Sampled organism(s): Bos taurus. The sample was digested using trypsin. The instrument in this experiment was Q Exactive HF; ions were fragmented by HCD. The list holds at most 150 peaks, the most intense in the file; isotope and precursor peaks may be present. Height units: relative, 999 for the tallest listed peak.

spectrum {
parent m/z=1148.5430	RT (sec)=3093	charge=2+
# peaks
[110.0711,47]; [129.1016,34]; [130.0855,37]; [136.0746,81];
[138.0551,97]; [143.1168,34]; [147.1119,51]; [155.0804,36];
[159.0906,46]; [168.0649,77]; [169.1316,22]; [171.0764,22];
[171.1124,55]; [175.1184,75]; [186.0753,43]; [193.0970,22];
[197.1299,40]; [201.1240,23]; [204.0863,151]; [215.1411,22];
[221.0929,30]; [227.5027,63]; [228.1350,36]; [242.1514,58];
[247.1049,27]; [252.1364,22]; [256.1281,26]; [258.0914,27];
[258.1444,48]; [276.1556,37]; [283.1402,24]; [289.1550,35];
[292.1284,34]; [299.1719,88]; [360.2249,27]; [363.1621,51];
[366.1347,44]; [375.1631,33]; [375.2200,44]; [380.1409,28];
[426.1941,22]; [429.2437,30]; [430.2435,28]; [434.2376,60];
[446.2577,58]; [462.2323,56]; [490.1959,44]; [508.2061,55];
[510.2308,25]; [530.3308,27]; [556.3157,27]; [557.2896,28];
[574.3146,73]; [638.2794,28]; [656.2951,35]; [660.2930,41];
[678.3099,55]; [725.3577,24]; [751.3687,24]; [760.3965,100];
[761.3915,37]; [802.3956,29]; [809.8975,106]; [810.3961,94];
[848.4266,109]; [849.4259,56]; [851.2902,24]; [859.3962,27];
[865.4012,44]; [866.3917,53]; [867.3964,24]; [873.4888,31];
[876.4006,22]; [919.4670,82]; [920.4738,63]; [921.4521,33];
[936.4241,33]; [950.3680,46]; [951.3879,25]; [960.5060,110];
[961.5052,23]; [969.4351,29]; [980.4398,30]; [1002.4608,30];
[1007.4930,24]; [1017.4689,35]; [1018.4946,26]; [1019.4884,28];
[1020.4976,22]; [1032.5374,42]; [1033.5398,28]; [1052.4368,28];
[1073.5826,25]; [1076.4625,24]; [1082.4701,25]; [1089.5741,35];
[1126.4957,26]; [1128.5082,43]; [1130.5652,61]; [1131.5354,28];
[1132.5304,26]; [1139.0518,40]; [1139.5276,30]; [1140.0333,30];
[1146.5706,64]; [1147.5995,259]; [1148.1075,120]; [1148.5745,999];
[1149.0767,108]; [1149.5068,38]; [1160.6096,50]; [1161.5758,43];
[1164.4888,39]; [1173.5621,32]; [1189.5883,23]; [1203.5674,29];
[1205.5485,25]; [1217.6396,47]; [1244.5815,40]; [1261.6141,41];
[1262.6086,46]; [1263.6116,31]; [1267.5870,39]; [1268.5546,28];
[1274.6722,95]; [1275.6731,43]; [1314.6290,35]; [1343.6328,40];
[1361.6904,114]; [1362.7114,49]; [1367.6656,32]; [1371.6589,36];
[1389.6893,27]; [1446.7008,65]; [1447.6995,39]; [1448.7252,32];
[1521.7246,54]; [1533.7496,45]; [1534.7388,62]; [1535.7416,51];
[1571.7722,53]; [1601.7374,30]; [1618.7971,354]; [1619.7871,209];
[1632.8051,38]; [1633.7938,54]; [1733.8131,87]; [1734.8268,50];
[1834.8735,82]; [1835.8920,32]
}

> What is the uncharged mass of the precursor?
By the relation M = (m/z − 1.00728) × 2, M is 2295.071 Da.

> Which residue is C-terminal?
Lysine, symbol K.

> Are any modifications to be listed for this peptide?
Yes, this peptide has carbamidomethylation on C9.

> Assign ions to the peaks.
[(129.10, "y1-H2O+"), (130.09, "y1-NH3+"), (136.07, "immonium Y"), (143.12, "a2+"), (147.11, "y1+"), (159.09, "immonium W"), (171.11, "b2+"), (193.10, "internal-GY-CO"), (201.12, "internal-SL"), (221.09, "internal-GY"), (228.14, "internal-VAG"), (242.15, "b3+"), (258.09, "internal-PC[Carbamidomethyl]"), (258.14, "y2-H2O+"), (276.16, "y2+"), (292.13, "internal-AGY"), (299.17, "b4+"), (375.22, "y3+"), (434.24, "a5+"), (446.26, "y4+"), (462.23, "b5+"), (556.32, "y5-H2O+"), (557.29, "y5-NH3+"), (574.31, "y5+"), (660.29, "b7-H2O+"), (678.31, "b7+"), (760.40, "y6+"), (809.90, "y15++"), (810.40, "y15++ isotope"), (873.49, "y7+"), (960.51, "y8+"), (961.51, "y8+ isotope"), (1073.58, "y9+"), (1139.53, "parent-H2O++"), (1140.03, "parent-H2O++ isotope"), (1160.61, "y10+"), (1217.64, "y11+"), (1274.67, "y12+"), (1275.67, "y12+ isotope"), (1361.69, "y13+"), (1521.72, "y14+"), (1601.74, "y15-NH3+"), (1618.80, "y15+"), (1619.79, "y15+ isotope"), (1733.81, "y16+"), (1734.83, "y16+ isotope"), (1834.87, "y17+"), (1835.89, "y17+ isotope")]

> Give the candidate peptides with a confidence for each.
AVAGYTDPC[Carbamidomethyl]SGGSLSLWQAVEK, 99%

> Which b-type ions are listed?
b2, b3, b4, b5 and b7.

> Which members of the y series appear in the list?
y1, y2, y3, y4, y5, y6, y7, y8, y9, y10, y11, y12, y13, y14, y15, y16 and y17.

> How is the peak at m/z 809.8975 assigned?
It is y15++ at m/z 809.8975: the last 15 residues (PCSGGSLSLWQAVEK), charge 2+.

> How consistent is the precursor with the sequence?
Using the theoretical m/z of 1148.5494, one obtains an error of -5.5 ppm.